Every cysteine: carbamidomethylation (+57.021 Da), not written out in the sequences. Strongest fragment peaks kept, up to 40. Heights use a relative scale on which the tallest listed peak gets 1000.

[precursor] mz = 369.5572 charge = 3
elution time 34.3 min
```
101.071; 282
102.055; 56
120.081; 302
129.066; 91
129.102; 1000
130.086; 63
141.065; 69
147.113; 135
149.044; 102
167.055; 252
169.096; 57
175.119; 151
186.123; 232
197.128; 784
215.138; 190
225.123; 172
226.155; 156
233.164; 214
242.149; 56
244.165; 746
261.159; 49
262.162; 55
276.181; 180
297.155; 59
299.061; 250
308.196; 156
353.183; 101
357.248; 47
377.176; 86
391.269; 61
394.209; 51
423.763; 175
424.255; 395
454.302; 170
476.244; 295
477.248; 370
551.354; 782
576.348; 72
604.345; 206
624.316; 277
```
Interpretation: ELQGKPPLPK [99%]
Mods: none; Elemental formula: C51H87N13O14; Theoretical neutral mass: 1105.6495 Da; Mass error: +0.2 ppm; Matched intensity: 52%; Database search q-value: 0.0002; Precursor neutral mass: 1105.650 Da
Peak annotations: 101.071 -> imm. Q, 102.055 -> a1, 129.102 -> y1-H2O, 130.086 -> y1-NH3, 147.113 -> y1, 215.138 -> a2, 225.123 -> b2-H2O, 226.155 -> y2-H2O, 244.165 -> y2, 276.181 -> y5 2+, 308.196 -> int PPL, 353.183 -> b3-H2O, 357.248 -> y3, 424.255 -> y8-NH3 2+, 454.302 -> y4, 551.354 -> y5

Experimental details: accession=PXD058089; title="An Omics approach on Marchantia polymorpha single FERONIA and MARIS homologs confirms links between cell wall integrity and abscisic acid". Taxonomy: Marchantia polymorpha. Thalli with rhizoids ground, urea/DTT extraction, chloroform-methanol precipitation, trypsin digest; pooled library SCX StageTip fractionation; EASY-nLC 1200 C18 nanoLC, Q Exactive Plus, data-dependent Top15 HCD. Recorded for this sample: run type: fraction series; material: thallus with rhizoids; pooled conditions: Tak-1, Tak-2, Mpfer-1, Mpmri-1; extract: strong cation exchange fractionation; fraction: SCX fraction 7. Enzyme used for proteolysis: trypsin. Instrument: Q Exactive Plus, HCD.